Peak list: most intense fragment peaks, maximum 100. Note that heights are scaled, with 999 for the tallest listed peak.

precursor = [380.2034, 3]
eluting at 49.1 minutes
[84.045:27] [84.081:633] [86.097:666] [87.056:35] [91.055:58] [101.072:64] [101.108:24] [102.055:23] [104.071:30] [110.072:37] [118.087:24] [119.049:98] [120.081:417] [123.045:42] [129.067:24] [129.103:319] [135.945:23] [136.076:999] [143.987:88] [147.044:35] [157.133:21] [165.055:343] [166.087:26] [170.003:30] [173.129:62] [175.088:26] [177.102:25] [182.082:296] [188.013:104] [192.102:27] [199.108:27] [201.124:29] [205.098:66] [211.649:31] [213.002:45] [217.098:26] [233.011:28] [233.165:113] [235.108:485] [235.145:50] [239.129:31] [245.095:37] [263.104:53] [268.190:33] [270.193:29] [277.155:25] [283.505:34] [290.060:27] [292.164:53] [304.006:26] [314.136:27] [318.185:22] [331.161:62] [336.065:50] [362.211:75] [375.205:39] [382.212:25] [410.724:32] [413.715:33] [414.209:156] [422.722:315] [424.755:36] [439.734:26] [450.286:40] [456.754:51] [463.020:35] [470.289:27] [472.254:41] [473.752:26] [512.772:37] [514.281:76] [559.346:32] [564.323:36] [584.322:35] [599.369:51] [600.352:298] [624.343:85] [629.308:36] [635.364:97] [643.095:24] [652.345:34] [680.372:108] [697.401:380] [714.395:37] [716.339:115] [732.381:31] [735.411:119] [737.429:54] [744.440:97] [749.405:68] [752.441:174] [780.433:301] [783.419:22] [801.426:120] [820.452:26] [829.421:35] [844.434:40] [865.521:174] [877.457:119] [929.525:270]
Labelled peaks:
84.081	immonium K-NH3
86.097	immonium L/I
101.108	a1
136.076	immonium Y
166.087	b3++
182.082	y1
199.108	b2-NH3
277.155	y2-H2O
292.164	b5-NH3++
314.136	b3-NH3
331.161	b3
413.715	b7-H2O++
414.209	b7-NH3++
422.722	b7++
472.254	int SDLR
514.281	int LRPM(+15.99)
600.352	b5
680.372	b6-NH3
697.401	b6
744.440	y6-CH4SO
844.434	b7
Leading candidate: KSDLRPM(+15.99)LY - very high, 98%
Mods: oxidation on M7
Molecular formula: C50H83N13O15S
Calculated monoisotopic mass: 1137.5852 Da
Intensity explained: 43%
Backbone bonds with an ion: 5 of 8
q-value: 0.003
Organism: Homo sapiens
Observed mass: 1137.588 Da
Stretches of unproven order: K1-D3, L4-R5

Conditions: The sample is from Homo sapiens. Conditions of this sample: extract: MHC class I immunoprecipitated peptides. Sample preparation did not include digestion with a protease. Analysis was carried out on orbitrap.